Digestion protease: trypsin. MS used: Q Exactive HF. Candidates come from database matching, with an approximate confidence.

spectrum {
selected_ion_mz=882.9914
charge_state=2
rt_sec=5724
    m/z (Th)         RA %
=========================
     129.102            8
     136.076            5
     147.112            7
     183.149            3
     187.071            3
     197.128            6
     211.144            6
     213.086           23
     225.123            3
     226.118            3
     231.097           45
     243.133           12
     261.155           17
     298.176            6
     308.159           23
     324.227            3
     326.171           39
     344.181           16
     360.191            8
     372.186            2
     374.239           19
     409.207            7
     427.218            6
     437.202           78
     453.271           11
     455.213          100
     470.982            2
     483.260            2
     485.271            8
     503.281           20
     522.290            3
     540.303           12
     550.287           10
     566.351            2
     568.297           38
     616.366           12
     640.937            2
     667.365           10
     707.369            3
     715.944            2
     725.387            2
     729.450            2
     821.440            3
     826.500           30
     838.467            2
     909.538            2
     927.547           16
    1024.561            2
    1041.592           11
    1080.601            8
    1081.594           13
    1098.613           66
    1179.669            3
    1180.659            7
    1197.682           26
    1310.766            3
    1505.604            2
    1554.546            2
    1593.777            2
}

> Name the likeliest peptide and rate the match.
(pyro)-QLTELVGNTPLLELNK
Confidence: near certain, 99%
Not ruled out: none

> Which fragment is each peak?
129.102 = y1-H2O, 147.112 = y1, 183.149 = internal PL-CO, 197.128 = a2, 211.144 = internal PL, 213.086 = internal TE-H2O, 225.123 = b2, 231.097 = internal TE, 243.133 = internal EL, 261.155 = y2, 298.176 = a3, 308.159 = b3-H2O, 324.227 = internal PLL, 326.171 = b3, 344.181 = internal LTE, 372.186 = internal VGNT, 374.239 = y3, 427.218 = a4, 437.202 = b4-H2O, 453.271 = internal PLLE, 455.213 = b4, 485.271 = y4-H2O, 503.281 = y4, 540.303 = a5, 550.287 = b5-H2O, 566.351 = internal PLLEL, 568.297 = b5, 616.366 = y5, 667.365 = b6, 729.450 = y6, 826.500 = y7, 909.538 = y8-H2O, 927.547 = y8, 1024.561 = y9-NH3, 1041.592 = y9, 1080.601 = y10-H2O, 1081.594 = y10-NH3, 1098.613 = y10, 1179.669 = y11-H2O, 1180.659 = y11-NH3, 1197.682 = y11, 1310.766 = y12

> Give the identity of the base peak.
That's b4 at m/z 455.213, in other words the first 4 residues (QLTE), charge 1+.

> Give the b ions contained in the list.
b2, b3, b4, b5 and b6.

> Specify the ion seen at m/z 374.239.
m/z 374.239 represents y3, namely the last 3 residues (LNK), charge 1+.

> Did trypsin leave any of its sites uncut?
Missed sites: 0.